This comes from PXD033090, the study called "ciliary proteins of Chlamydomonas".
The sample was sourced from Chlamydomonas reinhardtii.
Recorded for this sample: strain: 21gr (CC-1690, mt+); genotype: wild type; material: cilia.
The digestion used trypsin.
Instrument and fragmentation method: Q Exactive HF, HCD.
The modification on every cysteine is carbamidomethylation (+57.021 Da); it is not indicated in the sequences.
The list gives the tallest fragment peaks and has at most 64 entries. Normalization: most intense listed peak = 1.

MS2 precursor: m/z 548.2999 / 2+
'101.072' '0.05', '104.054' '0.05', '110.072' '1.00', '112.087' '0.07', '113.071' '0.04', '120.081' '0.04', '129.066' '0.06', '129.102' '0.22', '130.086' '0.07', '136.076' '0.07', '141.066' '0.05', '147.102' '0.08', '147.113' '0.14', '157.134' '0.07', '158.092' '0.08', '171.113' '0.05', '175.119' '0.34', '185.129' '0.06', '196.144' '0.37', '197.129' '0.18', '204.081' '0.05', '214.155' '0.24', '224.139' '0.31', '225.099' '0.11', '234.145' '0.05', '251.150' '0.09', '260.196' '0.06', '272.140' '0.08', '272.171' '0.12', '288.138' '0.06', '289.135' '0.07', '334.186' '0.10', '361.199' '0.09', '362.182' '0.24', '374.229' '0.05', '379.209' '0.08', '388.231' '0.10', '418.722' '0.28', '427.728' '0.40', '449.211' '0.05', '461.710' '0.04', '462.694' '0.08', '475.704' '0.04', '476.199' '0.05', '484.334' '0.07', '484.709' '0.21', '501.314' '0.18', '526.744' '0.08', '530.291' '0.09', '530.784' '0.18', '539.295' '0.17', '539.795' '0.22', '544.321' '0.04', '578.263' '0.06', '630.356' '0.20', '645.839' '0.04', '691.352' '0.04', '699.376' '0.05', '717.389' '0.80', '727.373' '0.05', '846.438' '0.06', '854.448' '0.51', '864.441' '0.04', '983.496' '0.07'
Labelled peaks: y1 = 175.119, y3 = 388.231, y4 = 501.314, y5 = 630.356, y6 = 717.389, y7 = 854.448, y7^2+ = 427.728, b3 = 379.209, y1-NH3 = 158.092, y6-H2O = 699.376, y7-H2O^2+ = 418.722, b2-H2O = 224.139, b3-H2O = 361.199, b3-NH3 = 362.182, b4-NH3 = 449.211, a1 = 101.072, a2 = 214.155, p-H2O^2+ = 539.295, int(HS) = 225.099, int(LH) = 251.150, imm(H) = 110.072, imm(R-NH3) = 112.087, p-H2O^2+ iso1 = 539.795
Proposed peptides: {"QLHSEIVNR": "very high"}
Precursor error: +1.8 ppm; Explained intensity: 62%; Backbone bonds with an ion: 6 of 8; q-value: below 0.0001; Species: Chlamydomonas reinhardtii